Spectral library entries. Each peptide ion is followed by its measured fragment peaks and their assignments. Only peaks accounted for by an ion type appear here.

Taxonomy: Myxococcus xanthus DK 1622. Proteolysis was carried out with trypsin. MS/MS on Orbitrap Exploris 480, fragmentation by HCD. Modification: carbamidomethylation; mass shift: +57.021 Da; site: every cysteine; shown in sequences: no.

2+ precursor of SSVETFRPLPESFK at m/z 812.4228
[
256.130 [36] [b3-H2O]
274.140 [10] [b3]
294.182 [43] [y2]
381.214 [64] [y3]
403.182 [11] [b4]
589.303 [10] [y5-H2O]
607.309 [94] [y5]
611.334 [28] [y10++]
665.840 [9] [b12++]
675.855 [15] [y11++]
725.388 [33] [y12++]
803.418 [62] [precursor-H2O++]
807.400 [49] [b7]
817.447 [37] [y7]
973.548 [14] [y8]
989.545 [22] [a9]
1017.536 [100] [b9]
1120.617 [21] [y9]
1221.672 [30] [y10]
1243.630 [64] [b11]
1312.648 [15] [b12-H2O]
1330.671 [49] [b12]
1350.704 [27] [y11]
1449.742 [29] [a13]
1477.734 [51] [b13]
]
Est. probability: 99%